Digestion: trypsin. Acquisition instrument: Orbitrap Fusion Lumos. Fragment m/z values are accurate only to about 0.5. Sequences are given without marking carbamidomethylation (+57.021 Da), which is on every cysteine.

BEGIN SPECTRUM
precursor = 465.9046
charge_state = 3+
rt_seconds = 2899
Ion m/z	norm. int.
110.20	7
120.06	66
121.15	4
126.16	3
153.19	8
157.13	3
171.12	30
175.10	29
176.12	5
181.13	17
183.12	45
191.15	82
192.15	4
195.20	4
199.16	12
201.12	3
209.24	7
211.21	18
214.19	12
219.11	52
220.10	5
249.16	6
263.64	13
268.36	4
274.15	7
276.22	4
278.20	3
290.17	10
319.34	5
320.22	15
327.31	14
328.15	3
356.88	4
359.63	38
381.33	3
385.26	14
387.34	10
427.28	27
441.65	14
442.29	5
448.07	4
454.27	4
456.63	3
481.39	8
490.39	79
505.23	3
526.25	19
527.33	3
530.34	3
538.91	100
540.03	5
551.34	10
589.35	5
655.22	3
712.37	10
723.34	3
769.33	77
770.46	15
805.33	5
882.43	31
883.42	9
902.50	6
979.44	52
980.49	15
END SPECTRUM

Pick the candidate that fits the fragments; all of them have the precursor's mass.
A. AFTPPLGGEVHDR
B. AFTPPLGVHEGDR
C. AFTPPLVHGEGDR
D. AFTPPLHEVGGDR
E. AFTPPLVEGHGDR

Pick A, AFTPPLGGEVHDR. Ion types: b and y; matched: 20 for A, 14 for B, 12 for C, 12 for D and 12 for E.

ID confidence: 0.99
Peaks accounted for: y1 (175.10); y2 (290.17); y3 (427.28); y3^2+ (214.19); y4 (526.25); y4^2+ (263.64); y5 (655.22); y6 (712.37); y6^2+ (356.88); y7 (769.33); y7^2+ (385.26); y8 (882.43); y8^2+ (441.65); y9 (979.44); y9^2+ (490.39); y9^3+ (327.31); y10^2+ (538.91); y10^3+ (359.63); y11^2+ (589.35); b2 (219.11); b3 (320.22); y1-H2O (157.13); b2-H2O (201.12); b8-H2O (723.34); a2 (191.15); imm F (120.06); y4 13C (527.33); y7 13C (770.46); y8 13C (883.42); y9 13C (980.49)